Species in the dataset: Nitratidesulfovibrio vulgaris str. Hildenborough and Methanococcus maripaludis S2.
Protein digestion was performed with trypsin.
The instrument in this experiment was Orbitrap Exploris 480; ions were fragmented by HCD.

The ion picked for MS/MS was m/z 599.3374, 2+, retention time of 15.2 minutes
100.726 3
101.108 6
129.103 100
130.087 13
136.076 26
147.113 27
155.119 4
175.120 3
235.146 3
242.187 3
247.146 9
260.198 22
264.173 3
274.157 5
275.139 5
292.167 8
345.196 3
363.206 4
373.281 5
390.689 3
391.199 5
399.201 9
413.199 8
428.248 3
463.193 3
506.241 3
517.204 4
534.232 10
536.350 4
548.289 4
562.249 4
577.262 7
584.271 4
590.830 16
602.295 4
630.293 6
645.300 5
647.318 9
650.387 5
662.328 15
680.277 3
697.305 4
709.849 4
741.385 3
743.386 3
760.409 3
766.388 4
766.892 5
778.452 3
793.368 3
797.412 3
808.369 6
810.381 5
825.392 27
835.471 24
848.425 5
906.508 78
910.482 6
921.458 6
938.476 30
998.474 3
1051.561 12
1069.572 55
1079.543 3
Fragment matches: {"a1": 101.108, "y1-18": 129.103, "y1-17": 130.087, "imm. Y": 136.076, "y1": 147.113, "y2-18": 242.187, "y2": 260.198, "a2": 264.173, "b2-18": 274.157, "b2-17": 275.139, "b2": 292.167, "b3-18": 345.196, "b3": 363.206, "y3": 373.281, "int(NYI)": 391.199, "b7(2+)": 413.199, "int(GQNY)": 463.193, "y4": 536.350, "b5": 548.289, "prec-17(2+)": 590.830, "b6-17": 645.300, "y5": 650.387, "b6": 662.328, "y6": 778.452, "b7-17": 808.369, "b7": 825.392, "y7": 835.471, "y8": 906.508, "a8": 910.482, "b8-17": 921.458, "b8": 938.476, "b9": 1051.561, "y9": 1069.572}
Rank 1: KYAGQNYIIK [high]
Modified residues: none; Error: +4.1 ppm; Intensity explained: 80%; From protein: fructose-bisphosphate aldolase (fba, Q72A54); Species: Nitratidesulfovibrio vulgaris; Precursor neutral mass: 1196.660 Da; Stretches of unproven order: none